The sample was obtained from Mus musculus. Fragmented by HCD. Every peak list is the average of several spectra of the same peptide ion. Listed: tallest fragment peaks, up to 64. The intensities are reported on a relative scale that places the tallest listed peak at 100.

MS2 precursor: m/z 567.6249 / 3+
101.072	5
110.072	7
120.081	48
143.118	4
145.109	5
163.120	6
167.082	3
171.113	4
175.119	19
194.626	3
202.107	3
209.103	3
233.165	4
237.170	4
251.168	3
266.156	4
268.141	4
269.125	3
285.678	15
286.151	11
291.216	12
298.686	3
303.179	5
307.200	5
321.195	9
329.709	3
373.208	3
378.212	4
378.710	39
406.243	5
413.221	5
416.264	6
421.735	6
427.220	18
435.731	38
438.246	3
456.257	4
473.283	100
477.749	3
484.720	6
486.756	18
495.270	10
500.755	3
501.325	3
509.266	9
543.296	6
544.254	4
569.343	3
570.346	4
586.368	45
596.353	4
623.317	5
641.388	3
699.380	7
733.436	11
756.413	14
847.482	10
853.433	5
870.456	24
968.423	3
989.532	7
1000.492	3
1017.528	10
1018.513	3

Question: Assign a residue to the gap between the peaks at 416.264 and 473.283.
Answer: For a gap of 57.019, the match is glycine (G), with residue mass 57.021.

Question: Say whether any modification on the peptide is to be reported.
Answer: Yes, this peptide has an iTRAQ 4-plex tag on the N-terminus and phosphorylation on S4.

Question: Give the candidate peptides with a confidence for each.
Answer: (itraq4)-RSLS(ph)ADNFIGIQR
Confidence: 0.99
Close rivals: none found

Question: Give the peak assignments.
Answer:
- 101.072: imm Q
- 120.081: imm F
- 143.118: internal IG-CO
- 145.109: tag ion
- 171.113: internal IG
- 175.119: y1+
- 194.626: b2++
- 251.168: b3++
- 285.678: b4-H3PO4++
- 286.151: y2-NH3+
- 303.179: y2+
- 321.195: b5-H3PO4++
- 378.710: b6-H3PO4++
- 416.264: y3+
- 435.731: b7-H3PO4++
- 456.257: y4-NH3+
- 473.283: y4+
- 484.720: b7++
- 501.325: b3+
- 509.266: b8-H3PO4++
- 569.343: y5-NH3+
- 570.346: b4-H3PO4+
- 586.368: y5+
- 641.388: b5-H3PO4+
- 733.436: y6+
- 756.413: b6-H3PO4+
- 847.482: y7+
- 870.456: b7-H3PO4+
- 968.423: b7+
- 1017.528: b8-H3PO4+

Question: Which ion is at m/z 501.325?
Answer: The annotation at m/z 501.325 is b3+, which stands for the first 3 residues (RSL), charge 1+.